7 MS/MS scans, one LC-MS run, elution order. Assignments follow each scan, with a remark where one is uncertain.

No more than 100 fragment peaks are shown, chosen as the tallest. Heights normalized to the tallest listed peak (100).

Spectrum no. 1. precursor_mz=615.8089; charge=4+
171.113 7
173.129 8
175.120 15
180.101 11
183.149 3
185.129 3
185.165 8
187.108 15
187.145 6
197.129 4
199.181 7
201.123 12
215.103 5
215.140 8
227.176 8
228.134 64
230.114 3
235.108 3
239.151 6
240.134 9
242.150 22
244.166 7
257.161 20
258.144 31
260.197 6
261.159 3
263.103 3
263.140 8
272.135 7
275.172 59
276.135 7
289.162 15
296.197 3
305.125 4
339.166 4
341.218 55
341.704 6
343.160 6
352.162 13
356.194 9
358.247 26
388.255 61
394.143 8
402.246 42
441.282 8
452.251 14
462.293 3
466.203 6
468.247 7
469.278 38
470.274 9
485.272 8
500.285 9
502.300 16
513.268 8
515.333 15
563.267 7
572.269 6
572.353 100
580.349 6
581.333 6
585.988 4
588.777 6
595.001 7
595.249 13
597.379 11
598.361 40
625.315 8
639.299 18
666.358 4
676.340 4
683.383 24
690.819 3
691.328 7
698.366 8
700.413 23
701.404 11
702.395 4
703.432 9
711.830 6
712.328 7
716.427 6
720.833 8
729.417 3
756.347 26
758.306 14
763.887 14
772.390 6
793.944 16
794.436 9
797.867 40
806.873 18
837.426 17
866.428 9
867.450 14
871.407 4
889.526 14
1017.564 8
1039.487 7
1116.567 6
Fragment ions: 175.12 = y1, 289.16 = y2, 402.25 = y3, 515.33 = y4, 572.35 = y5, 700.41 = y6, 215.10 = b2, 352.16 = b3, 466.20 = b4, 595.25 = b5, 758.31 = b6, 1039.49 = b9, 588.78 = b10 2+, 639.30 = b11 2+, 720.83 = b12 2+, 756.35 = b13 2+, 806.87 = b14 2+, 272.14 = y2-NH3, 683.38 = y6-NH3, 711.83 = b12-H2O 2+, 712.33 = b12-NH3 2+, 797.87 = b14-H2O 2+, 871.41 = b15-H2O 2+, 187.11 = a2, 341.22 = internal LIN
Best match: DVHNEYPLAHTYATFQGLINR isolated at M+1
Reliability: 99%
Modifications: none | Elemental formula: C111H163N31O33 | Theoretical neutral mass: 2458.2030 Da | Observed mass: 2459.206 Da (M+1 peak)

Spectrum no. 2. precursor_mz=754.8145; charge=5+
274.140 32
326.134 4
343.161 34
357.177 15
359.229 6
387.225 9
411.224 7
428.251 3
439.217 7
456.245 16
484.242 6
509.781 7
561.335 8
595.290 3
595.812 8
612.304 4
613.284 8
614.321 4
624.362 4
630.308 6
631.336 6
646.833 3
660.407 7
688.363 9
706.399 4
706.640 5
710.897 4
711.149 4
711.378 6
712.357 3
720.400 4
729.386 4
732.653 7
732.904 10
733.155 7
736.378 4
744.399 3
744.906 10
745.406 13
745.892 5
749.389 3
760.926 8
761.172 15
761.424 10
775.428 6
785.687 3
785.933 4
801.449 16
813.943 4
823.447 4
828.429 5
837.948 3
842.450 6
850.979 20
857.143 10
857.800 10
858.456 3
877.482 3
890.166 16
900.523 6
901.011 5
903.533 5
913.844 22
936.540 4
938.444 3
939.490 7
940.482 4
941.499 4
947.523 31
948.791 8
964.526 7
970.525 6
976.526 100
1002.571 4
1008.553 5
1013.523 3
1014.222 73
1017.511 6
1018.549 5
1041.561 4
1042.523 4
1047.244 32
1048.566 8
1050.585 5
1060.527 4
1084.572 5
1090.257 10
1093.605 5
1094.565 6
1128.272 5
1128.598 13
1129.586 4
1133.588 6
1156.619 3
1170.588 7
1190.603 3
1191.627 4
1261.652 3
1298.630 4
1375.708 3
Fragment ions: 561.34 = y5, 660.41 = y6, 775.43 = y7, 903.53 = y8, 1018.55 = y9, 509.78 = y9 2+, 1133.59 = y10, 1261.65 = y11, 631.34 = y11 2+, 1375.71 = y12, 688.36 = y12 2+, 744.91 = y13 2+, 801.45 = y14 2+, 850.98 = y15 2+, 900.52 = y16 2+, 624.36 = y17 3+, 1050.59 = y20 2+, 1156.62 = y22 2+, 823.45 = y23 3+, 857.14 = y24 3+, 890.17 = y25 3+, 913.84 = y26 3+, 947.52 = y27 3+, 976.53 = y28 3+, 1014.22 = y29 3+, 1047.24 = y30 3+, 1090.26 = y31 3+, 1128.27 = y32 3+, 274.14 = b3, 387.23 = b4, 630.31 = b6, 729.39 = b7, 842.45 = b8, 1084.57 = b22 2+, 736.38 = y13-NH3 2+, 1041.56 = y20-H2O 2+, 484.24 = b5-NH3, 612.30 = b6-H2O, 613.28 = b6-NH3, 711.38 = b7-H2O, 712.36 = b7-NH3, 1013.52 = b10-NH3, 720.40 = b14-H2O 2+, 941.50 = b19-NH3 2+, 359.23 = a4, 343.16 = internal NEV, 357.18 = internal INE, 456.25 = internal VINE, 745.41 = y13 2+ M+1, 1128.60 = y32 3+ M+1
Best match: SSVINEVISTAVTRPDGATAVVILNKDDKDVSVTVR isolated at M+1
Reliability: 99%
Modifications: none | Elemental formula: C161H278N46O57 | Theoretical neutral mass: 3768.0269 Da | Observed mass: 3769.036 Da (M+1 peak)

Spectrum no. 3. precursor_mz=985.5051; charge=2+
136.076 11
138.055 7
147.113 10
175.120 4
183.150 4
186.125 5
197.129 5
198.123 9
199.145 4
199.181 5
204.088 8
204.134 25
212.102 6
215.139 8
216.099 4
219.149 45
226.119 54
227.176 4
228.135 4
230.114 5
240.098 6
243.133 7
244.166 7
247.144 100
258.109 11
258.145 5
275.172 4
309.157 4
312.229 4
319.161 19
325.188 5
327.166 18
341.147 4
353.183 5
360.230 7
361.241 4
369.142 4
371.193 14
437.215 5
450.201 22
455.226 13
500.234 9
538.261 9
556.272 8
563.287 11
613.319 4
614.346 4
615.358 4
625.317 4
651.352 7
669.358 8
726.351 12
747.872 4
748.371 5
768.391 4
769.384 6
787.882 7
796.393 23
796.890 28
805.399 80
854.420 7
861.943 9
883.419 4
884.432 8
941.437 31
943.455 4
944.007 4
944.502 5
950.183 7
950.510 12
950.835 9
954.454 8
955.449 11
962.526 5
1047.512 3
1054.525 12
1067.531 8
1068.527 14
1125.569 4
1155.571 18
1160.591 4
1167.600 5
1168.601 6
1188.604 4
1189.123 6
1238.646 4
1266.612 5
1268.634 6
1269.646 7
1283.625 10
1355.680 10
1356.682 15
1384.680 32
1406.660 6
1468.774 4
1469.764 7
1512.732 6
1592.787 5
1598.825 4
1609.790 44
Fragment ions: 147.11 = y1, 204.13 = y2, 319.16 = y3, 450.20 = y4, 563.29 = y5, 726.35 = y6, 941.44 = y8, 1054.53 = y9, 1155.57 = y10, 1283.63 = y11, 1384.68 = y12, 1512.73 = y13, 1609.79 = y14, 805.40 = y14 2+, 861.94 = y15 2+, 247.14 = b2, 360.23 = b3, 186.13 = y2-H2O, 1266.61 = y11-NH3, 747.87 = y13-H2O 2+, 796.39 = y14-H2O 2+, 796.89 = y14-NH3 2+, 669.36 = b6-NH3, 219.15 = a2, 197.13 = internal TI-H2O, 198.12 = internal PQ-CO, 212.10 = internal QT-H2O, 215.14 = internal TI, 216.10 = internal SQ, 226.12 = internal PQ, 230.11 = internal QT, 309.16 = internal PQT-H2O, 327.17 = internal PQT, 455.23 = internal PQTQ, 556.27 = internal PQTQT, 136.08 = imm(Y), 748.37 = y13-H2O 2+ M+1
Best match: VFIPQTQTISQYLMDGK isolated at M+1
Reliability: 99%
Modifications: none | Elemental formula: C89H141N21O27S | Theoretical neutral mass: 1968.0026 Da | Observed mass: 1968.996 Da (M+1 peak)

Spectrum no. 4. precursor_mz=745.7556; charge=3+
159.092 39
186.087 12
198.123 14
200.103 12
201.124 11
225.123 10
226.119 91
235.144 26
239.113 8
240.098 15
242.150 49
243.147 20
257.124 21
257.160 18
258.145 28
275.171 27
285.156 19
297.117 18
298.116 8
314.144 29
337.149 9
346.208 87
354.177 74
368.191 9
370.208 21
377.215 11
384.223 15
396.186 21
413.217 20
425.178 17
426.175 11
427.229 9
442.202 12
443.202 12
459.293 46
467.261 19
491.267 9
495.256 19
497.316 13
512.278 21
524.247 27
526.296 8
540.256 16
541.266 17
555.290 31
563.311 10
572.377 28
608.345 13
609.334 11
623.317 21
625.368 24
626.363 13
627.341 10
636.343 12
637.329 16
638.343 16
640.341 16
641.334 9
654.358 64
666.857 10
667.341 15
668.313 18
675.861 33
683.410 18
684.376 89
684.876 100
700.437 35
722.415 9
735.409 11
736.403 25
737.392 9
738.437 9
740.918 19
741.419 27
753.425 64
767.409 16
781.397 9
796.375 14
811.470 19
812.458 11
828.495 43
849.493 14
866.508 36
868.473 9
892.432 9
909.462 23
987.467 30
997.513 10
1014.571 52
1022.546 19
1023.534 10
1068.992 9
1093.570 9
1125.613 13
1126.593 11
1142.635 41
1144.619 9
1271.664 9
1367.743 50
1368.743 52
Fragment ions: 275.17 = y2, 346.21 = y3, 459.29 = y4, 572.38 = y5, 700.44 = y6, 828.50 = y7, 1014.57 = y8, 1142.64 = y9, 1367.74 = y11, 684.38 = y11 2+, 740.92 = y12 2+, 242.15 = b2, 370.21 = b3, 427.23 = b4, 555.29 = b5, 654.36 = b6, 753.43 = b7, 866.51 = b8, 257.16 = y2-H2O, 258.15 = y2-NH3, 683.41 = y6-NH3, 811.47 = y7-NH3, 1125.61 = y9-NH3, 563.31 = y9-NH3 2+, 627.34 = y10-NH3 2+, 675.86 = y11-NH3 2+, 225.12 = b2-NH3, 636.34 = b6-H2O, 637.33 = b6-NH3, 735.41 = b7-H2O, 736.40 = b7-NH3, 626.36 = a6, 186.09 = internal QG, 198.12 = internal PQ-CO, 200.10 = internal AQ, 226.12 = internal PQ, 257.12 = internal QQ, 285.16 = internal GQV, 314.14 = internal QQG, 354.18 = internal PQQ, 384.22 = internal GQVV, 413.22 = internal QGQV, 442.20 = internal QQGQ, 443.20 = internal QQW, 467.26 = internal LPQQ, 540.26 = internal PQQW, 668.31 = internal PQQWQ, 796.38 = internal PQQWQQ, 159.09 = imm(W), 684.88 = y11 2+ M+1, 741.42 = y12 2+ M+1, 1368.74 = y11 M+1
Best match: IQQGQVVLPQQWQQLLAQK isolated at M+2
Reliability: 99%
Modifications: none | Elemental formula: C101H165N29O28 | Theoretical neutral mass: 2232.2379 Da | Observed mass: 2234.245 Da (M+2 peak)

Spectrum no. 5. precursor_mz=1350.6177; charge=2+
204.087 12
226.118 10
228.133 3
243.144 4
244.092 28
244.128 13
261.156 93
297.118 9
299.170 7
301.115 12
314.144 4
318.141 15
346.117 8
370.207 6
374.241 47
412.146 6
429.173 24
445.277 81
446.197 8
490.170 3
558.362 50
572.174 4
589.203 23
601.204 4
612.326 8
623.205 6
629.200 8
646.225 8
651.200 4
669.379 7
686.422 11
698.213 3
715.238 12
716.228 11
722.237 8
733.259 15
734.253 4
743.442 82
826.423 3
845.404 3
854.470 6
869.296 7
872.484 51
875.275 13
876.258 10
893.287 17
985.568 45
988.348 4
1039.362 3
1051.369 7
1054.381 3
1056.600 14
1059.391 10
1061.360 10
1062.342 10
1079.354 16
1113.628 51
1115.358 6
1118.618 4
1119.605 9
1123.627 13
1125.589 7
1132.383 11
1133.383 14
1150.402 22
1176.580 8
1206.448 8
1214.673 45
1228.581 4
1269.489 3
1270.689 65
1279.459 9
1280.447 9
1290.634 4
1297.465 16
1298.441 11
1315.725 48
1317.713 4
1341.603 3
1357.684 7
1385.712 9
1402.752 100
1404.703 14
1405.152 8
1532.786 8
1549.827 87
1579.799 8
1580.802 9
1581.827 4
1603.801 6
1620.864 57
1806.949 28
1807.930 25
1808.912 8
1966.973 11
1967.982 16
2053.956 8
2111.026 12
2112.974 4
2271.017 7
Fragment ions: 261.16 = y2, 374.24 = y3, 445.28 = y4, 558.36 = y5, 686.42 = y6, 743.44 = y7, 872.48 = y8, 985.57 = y9, 1056.60 = y10, 1113.63 = y11, 1214.67 = y12, 1315.73 = y13, 1402.75 = y14, 1549.83 = y15, 1620.86 = y16, 1806.95 = y17, 1966.97 = y18, 2111.03 = y20, 1228.58 = y23 2+, 244.09 = b2, 301.12 = b3, 429.17 = b4, 589.20 = b5, 646.23 = b6, 733.26 = b7, 893.29 = b8, 1079.35 = b9, 1150.40 = b10, 1297.47 = b11, 243.14 = y2-H2O, 244.13 = y2-NH3, 854.47 = y8-H2O, 1385.71 = y14-NH3, 1532.79 = y15-NH3, 412.15 = b4-NH3, 572.17 = b5-NH3, 629.20 = b6-NH3, 715.24 = b7-H2O, 716.23 = b7-NH3, 875.28 = b8-H2O, 876.26 = b8-NH3, 1061.36 = b9-H2O, 1062.34 = b9-NH3, 1132.38 = b10-H2O, 1133.38 = b10-NH3, 1279.46 = b11-H2O, 1280.45 = b11-NH3, 1051.37 = a9, 1341.60 = prec-NH3 2+, 228.13 = internal IN, 299.17 = internal GQL, 314.14 = internal QGQ, 346.12 = internal GQC[Carbamidomethyl], 370.21 = internal GQLA, 1967.98 = y18 M+1
Best match: DQGQC[Carbamidomethyl]GSC[Carbamidomethyl]WAFSTTGALEGQLAINK isolated at M+1
Reliability: 99%
Modifications: carbamidomethylation on C5 and carbamidomethylation on C8 | Elemental formula: C113H175N33O40S2 | Theoretical neutral mass: 2698.2116 Da | Observed mass: 2699.221 Da (M+1 peak)

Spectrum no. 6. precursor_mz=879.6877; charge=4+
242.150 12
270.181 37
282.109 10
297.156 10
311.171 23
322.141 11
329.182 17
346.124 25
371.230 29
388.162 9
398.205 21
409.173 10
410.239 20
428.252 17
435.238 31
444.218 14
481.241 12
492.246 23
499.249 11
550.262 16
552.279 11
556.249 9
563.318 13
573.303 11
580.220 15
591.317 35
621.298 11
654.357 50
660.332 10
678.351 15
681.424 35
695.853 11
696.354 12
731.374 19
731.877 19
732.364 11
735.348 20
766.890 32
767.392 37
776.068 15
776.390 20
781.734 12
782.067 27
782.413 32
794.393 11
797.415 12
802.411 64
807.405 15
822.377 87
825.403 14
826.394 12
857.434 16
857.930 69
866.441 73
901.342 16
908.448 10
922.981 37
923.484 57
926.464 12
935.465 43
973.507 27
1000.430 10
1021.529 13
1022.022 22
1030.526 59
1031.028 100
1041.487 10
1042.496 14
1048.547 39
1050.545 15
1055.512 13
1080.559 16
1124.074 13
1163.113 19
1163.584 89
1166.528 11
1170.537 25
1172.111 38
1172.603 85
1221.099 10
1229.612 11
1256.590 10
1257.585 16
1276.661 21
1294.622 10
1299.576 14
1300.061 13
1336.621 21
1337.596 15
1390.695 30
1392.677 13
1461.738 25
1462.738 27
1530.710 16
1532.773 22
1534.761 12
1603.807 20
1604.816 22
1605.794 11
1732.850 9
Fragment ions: 435.24 = y3, 550.26 = y4, 621.30 = y5, 735.35 = y6, 822.38 = y7, 935.47 = y8, 1048.55 = y9, 1163.58 = y10, 1276.66 = y11, 1390.70 = y12, 695.85 = y12 2+, 1461.74 = y13, 731.37 = y13 2+, 1532.77 = y14, 766.89 = y14 2+, 1603.81 = y15, 802.41 = y15 2+, 866.44 = y16 2+, 922.98 = y17 2+, 973.51 = y18 2+, 1030.53 = y19 2+, 1172.11 = y22 2+, 781.73 = y22 3+, 1229.61 = y23 2+, 270.18 = b3, 371.23 = b4, 428.25 = b5, 591.32 = b6, 678.35 = b7, 825.40 = b8, 926.46 = b9, 1055.51 = b10, 1170.54 = b11, 857.43 = y16-H2O 2+, 857.93 = y16-NH3 2+, 1021.53 = y19-H2O 2+, 1022.02 = y19-NH3 2+, 1163.11 = y22-H2O 2+, 1221.10 = y23-NH3 2+, 410.24 = b5-H2O, 573.30 = b6-H2O, 660.33 = b7-H2O, 807.41 = b8-H2O, 908.45 = b9-H2O, 1336.62 = b13-H2O, 563.32 = a6, 242.15 = internal LQ, 311.17 = internal NTL-H2O, 322.14 = internal TGY, 329.18 = internal NTL, 346.12 = internal TED, 398.21 = internal PSVN, 409.17 = internal TGYS, 499.25 = internal PSVNT, 696.35 = y12 2+ M+1, 731.88 = y13 2+ M+1, 767.39 = y14 2+ M+1, 782.07 = y22 3+ M+1, 923.48 = y17 2+ M+1, 1031.03 = y19 2+ M+1, 1172.60 = y22 2+ M+1, 1462.74 = y13 M+1, 1604.82 = y15 M+1
Best match: AVVTGYSFTEDPSVNTLQAAANLDLISNADC[Carbamidomethyl]KK isolated at M+3
Reliability: 75%
Other contenders: AVVTGYSFTEDPSVN[Deamidated]TLQAAANLDLISNADC[Carbamidomethyl]KK isolated at M+2, probability 25%
A deamidated peptide is hard to tell from a heavier isotope of the unmodified one.
Observed mass: 3514.722 Da (M+3 peak)

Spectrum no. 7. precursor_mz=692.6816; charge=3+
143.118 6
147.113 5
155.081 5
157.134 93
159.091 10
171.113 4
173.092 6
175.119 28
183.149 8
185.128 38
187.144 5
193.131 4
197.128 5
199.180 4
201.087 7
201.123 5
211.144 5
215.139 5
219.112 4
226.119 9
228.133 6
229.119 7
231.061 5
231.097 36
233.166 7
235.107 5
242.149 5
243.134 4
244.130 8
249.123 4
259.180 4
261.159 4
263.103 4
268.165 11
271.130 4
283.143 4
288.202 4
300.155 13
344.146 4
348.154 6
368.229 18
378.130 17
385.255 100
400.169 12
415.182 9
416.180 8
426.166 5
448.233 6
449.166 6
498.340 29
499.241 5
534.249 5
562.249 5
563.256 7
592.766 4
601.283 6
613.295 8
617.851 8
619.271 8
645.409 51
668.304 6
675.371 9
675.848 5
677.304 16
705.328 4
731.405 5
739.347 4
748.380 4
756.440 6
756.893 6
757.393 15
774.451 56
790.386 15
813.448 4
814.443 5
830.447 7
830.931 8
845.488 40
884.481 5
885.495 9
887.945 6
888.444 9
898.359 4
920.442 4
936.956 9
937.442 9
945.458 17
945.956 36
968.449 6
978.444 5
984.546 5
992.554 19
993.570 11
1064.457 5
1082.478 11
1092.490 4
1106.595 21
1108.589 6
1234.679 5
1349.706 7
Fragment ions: 175.12 = y1, 448.23 = y3, 563.26 = y4, 677.30 = y5, 790.39 = y6, 978.44 = y8, 1092.49 = y9, 173.09 = b2, 155.08 = b2-H2O, 268.17 = b3-H2O
Best match: ATIINEEVLNGMLNDIC[Carbamidomethyl]R isolated at M+1
Reliability: 90%
Modifications: carbamidomethylation on C17 | Elemental formula: C86H147N25O30S2 | Theoretical neutral mass: 2074.0187 Da | Observed mass: 2075.023 Da (M+1 peak)

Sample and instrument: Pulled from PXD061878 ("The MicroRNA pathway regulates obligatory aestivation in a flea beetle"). The sample comes from Psylliodes chrysocephalus. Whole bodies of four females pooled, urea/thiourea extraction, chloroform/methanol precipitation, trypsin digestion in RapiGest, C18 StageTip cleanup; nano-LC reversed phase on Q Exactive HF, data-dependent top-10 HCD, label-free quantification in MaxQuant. Recorded for this sample: material: whole body, adult females (pool of 4). Proteolysis: trypsin. Dissociation method: HCD.